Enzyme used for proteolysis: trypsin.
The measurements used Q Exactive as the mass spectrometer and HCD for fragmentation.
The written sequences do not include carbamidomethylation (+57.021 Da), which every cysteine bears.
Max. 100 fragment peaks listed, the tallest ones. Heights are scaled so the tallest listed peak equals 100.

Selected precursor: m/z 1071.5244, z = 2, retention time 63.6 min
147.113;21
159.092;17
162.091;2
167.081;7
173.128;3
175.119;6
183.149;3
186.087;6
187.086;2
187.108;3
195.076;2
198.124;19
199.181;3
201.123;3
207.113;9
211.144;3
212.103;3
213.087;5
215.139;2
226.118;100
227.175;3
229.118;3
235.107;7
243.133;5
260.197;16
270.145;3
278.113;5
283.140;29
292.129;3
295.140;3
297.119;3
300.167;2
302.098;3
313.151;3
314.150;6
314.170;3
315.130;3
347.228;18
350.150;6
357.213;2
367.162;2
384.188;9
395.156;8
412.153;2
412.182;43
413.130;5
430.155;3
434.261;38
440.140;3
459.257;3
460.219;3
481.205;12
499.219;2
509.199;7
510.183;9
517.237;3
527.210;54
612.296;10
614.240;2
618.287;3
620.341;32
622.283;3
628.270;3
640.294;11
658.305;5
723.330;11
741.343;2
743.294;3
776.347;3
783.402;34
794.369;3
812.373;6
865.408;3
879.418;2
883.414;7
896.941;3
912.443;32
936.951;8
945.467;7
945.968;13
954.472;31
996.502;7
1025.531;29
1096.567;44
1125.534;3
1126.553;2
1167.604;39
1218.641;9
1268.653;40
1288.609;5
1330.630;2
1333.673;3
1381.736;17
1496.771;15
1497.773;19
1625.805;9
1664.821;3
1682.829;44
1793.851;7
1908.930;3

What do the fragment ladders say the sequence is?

The neutral mass of the precursor (m/z 1071.5244, 2+) is 2141.034 Da.

The y series goes from the C-terminus, and its starting value is water plus a proton (19.018):
y1 147.113: +128.095 = K
y2 260.197: +113.084 = L/I
y3 347.228: +87.031 = S
y4 434.261: +87.033 = S
y5 620.341: +186.080 = W
y6 783.402: +163.061 = Y
y7 912.443: +129.041 = E
y8 1025.531: +113.088 = L/I
y9 1096.567: +71.036 = A
y10 1167.604: +71.037 = A
y11 1268.653: +101.049 = T
y12 1381.736: +113.083 = L/I
y13 1496.771: +115.035 = D
y14 1625.805: +129.034 = E
y15 1682.829: +57.024 = G
From the final y ion to the full peptide (MH+): 459.21 = a stretch of undetermined residues

b series, read from the N-terminus, beginning at a proton (1.007):
b2 235.107: +234.100 = maybe A + Y, or F + S, or H + P; order not shown
b4 460.219: +225.112 = maybe P + Q; order not shown
b5 517.237: +57.018 = G

These singly charged ions give only part of the sequence: [234.100][225.112]GEDLTAALEYWSSLK. Leu and Ile weigh the same, so both are written L.

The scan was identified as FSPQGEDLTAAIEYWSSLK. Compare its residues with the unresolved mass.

- FS: calculated 234.100, observed 234.100
- PQ: calculated 225.111, observed 225.112
The whole peptide comes to 2141.032 Da, against 2141.034 measured.

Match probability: 0.99
Peak identities:
| m/z | ion |
|---|---|
| 147.113 | y_1 |
| 159.092 | immonium W |
| 173.128 | int. SL-CO |
| 186.087 | int. QG |
| 198.124 | int. PQ-CO |
| 201.123 | int. SL |
| 207.113 | a_2 |
| 215.139 | int. LT |
| 226.118 | int. PQ |
| 229.118 | int. DL |
| 235.107 | b_2 |
| 243.133 | int. IE |
| 260.197 | y_2 |
| 283.140 | int. PQG |
| 295.140 | int. SPQ-H2O |
| 297.119 | int. QGE-H2O |
| 302.098 | int. GED |
| 313.151 | int. SPQ |
| 314.150 | b_3-H2O |
| 314.170 | int. AIE |
| 315.130 | int. QGE |
| 347.228 | y_3 |
| 350.150 | int. YW |
| 357.213 | int. LTAA |
| 412.182 | int. PQGE |
| 430.155 | int. QGED |
| 434.261 | y_4 |
| 460.219 | b_4 |
| 517.237 | b_5 |
| 527.210 | int. PQGED |
| 620.341 | y_5 |
| 628.270 | b_6-H2O |
| 640.294 | int. PQGEDL |
| 743.294 | b_7-H2O |
| 783.402 | y_6 |
| 896.941 | y_16-H2O^2 |
| 912.443 | y_7 |
| 945.467 | y_17-H2O^2 |
| 945.968 | y_17-NH3^2 |
| 954.472 | y_17^2 |
| 1025.531 | y_8 |
| 1096.567 | y_9 |
| 1167.604 | y_10 |
| 1268.653 | y_11 |
| 1381.736 | y_12 |
| 1496.771 | y_13 |
| 1497.773 | y_13 iso1 |
| 1625.805 | y_14 |
| 1664.821 | y_15-H2O |
| 1682.829 | y_15 |
| 1793.851 | y_16-NH3 |